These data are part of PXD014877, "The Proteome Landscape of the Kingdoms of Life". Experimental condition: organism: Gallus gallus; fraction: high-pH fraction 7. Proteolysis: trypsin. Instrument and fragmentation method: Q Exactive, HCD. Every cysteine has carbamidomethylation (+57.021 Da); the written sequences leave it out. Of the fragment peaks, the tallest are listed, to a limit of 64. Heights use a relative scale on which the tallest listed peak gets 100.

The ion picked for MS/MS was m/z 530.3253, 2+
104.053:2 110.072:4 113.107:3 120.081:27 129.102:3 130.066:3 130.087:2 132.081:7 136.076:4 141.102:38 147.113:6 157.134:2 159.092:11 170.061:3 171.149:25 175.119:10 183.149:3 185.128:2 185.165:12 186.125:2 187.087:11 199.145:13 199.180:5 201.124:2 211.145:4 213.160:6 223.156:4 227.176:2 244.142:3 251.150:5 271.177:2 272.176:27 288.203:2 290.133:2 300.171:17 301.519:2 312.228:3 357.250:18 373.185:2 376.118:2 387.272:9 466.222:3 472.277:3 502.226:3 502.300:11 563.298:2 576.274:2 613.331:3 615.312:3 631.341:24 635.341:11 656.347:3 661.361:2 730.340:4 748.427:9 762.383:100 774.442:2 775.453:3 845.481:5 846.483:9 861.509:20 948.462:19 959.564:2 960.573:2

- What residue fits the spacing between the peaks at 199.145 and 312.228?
  That is a gap of 113.083, so it matches leucine or isoleucine (L/I) (residue mass 113.084).

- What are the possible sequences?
  VVLIYDPIK
Probability correct: 98%

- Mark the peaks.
  129.102	y1-H2O
130.087	y1-NH3
136.076	imm Y
147.113	y1
171.149	a2
199.145	b2
312.228	b3
357.250	y3
472.277	y4
635.341	y5
748.427	y6
861.509	y7
960.573	y8

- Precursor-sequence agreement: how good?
  The m/z calculates to 530.3261, so the error is -1.4 ppm.

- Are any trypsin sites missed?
  The peptide contains none.

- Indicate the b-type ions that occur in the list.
  b2 and b3.

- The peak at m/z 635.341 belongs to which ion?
  Ion: y5. m/z: 635.341. Corresponds to the last 5 residues (YDPIK), charge 1+.